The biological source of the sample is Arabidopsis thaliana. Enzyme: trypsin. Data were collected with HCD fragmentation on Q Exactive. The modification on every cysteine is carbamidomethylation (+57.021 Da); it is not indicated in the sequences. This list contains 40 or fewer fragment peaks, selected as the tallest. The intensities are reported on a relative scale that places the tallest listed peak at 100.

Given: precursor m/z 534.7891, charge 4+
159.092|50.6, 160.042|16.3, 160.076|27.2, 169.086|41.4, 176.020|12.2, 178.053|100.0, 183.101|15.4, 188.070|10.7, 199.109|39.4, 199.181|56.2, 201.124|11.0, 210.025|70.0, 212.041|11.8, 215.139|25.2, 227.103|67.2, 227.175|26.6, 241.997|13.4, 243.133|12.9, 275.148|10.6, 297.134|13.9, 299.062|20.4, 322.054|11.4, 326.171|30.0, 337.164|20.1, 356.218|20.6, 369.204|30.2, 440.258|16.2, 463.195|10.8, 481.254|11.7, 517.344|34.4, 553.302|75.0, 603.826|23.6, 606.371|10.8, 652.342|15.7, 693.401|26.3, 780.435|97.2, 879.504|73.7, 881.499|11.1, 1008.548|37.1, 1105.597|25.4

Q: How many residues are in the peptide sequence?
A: Residue count: 19.

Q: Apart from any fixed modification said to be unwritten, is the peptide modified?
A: No reportable modification.

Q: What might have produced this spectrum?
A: LIELTSSWTPEVSSFRVGK
Probability: 0.99

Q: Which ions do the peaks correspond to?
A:
159.092  imm(W)
199.109  int. TP
199.181  a2
215.139  int. LT
227.103  int. PE
227.175  b2
243.133  int. IE
326.171  int. PEV
356.218  b3
369.204  y10^3
440.258  y8^2
553.302  y10^2
603.826  y11^2
606.371  y5
693.401  y6
780.435  y7
879.504  y8
1008.548  y9
1105.597  y10